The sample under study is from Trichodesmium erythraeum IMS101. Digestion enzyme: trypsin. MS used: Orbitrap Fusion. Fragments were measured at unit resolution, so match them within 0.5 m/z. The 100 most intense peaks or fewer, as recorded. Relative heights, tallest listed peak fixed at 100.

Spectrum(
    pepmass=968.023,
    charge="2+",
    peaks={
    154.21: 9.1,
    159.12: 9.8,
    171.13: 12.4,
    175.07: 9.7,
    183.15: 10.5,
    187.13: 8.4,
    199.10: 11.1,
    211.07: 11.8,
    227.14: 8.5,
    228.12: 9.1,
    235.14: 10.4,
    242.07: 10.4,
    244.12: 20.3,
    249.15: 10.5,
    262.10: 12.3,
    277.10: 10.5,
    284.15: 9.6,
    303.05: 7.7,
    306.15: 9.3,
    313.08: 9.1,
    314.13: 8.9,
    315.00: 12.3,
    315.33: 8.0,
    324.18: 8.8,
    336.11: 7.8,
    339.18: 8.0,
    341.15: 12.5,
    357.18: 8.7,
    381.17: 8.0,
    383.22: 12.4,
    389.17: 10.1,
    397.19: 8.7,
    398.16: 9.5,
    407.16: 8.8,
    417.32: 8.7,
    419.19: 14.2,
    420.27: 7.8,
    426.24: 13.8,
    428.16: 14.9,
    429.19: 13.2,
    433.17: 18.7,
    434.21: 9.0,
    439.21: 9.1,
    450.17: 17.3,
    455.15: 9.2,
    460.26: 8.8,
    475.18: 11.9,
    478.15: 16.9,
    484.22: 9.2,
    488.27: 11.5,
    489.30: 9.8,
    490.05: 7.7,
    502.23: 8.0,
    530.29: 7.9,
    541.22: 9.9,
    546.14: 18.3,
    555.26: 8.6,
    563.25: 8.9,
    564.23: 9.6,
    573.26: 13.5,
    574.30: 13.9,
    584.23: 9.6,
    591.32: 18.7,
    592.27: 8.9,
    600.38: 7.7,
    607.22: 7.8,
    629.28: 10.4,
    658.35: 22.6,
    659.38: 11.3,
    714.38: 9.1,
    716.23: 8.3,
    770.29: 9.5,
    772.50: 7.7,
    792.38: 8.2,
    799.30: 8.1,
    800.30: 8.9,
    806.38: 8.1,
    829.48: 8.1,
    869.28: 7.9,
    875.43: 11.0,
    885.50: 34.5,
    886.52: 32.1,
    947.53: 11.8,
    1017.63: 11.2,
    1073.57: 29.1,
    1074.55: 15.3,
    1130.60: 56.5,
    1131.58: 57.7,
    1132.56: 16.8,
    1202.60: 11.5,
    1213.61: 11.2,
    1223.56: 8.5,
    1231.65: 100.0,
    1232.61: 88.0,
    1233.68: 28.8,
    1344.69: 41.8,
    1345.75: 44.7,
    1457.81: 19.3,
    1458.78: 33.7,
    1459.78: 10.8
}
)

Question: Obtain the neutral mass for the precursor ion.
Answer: Result 1934.031 Da; calc: (m/z − 1.00728) × 2.

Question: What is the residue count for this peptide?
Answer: Residue count: 20.

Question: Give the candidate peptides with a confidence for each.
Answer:
1. GDAAYLITGGMGGLGLLISR (secure)

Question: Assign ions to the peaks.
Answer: 175.07 = y1 | 262.10 = y2 | 488.27 = y4 | 658.35 = y6 | 885.50 = y9 | 1073.57 = y11 | 1130.60 = y12 | 1231.65 = y13 | 1344.69 = y14 | 1457.81 = y15 | 315.00 = b4 | 478.15 = b5 | 591.32 = b6 | 357.18 = y3-H2O | 1213.61 = y13-H2O | 607.22 = y13-H2O^2+ | 573.26 = b6-H2O | 450.17 = a5 | 563.25 = a6 | 244.12 = b3 or y2-H2O | 592.27 = b6 iso1 | 659.38 = y6 iso1 | 1074.55 = y11 iso1 | 1232.61 = y13 iso1

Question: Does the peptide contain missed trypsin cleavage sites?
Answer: None.

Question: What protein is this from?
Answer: Beta-ketoacyl synthase (Tery_3819, Q10Y11), residues 2178 to 2197.

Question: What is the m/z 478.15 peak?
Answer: Identity of m/z 478.15: b5 - the first 5 residues (GDAAY), charge 1+.